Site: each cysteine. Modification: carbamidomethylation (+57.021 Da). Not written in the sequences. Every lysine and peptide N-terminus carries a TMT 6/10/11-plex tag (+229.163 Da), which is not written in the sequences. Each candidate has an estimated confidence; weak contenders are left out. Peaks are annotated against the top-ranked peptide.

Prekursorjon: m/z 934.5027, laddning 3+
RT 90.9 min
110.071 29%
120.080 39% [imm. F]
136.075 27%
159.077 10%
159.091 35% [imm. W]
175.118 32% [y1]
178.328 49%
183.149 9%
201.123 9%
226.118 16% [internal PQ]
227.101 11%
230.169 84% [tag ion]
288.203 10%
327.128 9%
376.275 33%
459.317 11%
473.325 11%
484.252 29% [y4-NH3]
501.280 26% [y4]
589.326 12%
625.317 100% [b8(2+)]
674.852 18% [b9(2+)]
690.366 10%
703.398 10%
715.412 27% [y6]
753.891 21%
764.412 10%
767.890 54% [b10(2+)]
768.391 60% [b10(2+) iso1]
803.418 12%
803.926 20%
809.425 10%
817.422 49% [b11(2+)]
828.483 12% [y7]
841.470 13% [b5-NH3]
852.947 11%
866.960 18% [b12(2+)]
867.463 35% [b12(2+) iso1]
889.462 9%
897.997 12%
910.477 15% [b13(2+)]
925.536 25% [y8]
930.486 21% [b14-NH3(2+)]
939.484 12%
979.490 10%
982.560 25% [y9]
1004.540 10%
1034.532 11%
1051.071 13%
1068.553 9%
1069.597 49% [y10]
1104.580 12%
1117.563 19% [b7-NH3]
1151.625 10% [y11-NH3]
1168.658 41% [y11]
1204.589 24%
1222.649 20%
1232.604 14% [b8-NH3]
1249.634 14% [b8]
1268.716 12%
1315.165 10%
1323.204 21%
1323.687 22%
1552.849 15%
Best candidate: ELTERFEDVWVVSGPLTLPQTR - almost certain
Error: -3.6 ppm
Matched intensity: 61%
Bond coverage: 11 of 21
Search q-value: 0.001
Organism: Homo sapiens
Neutral mass: 2800.486 Da

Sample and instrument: Sample from Homo sapiens. Proteins were cut into peptides with trypsin. Fragmentation: HCD; instrument: Orbitrap Fusion Lumos.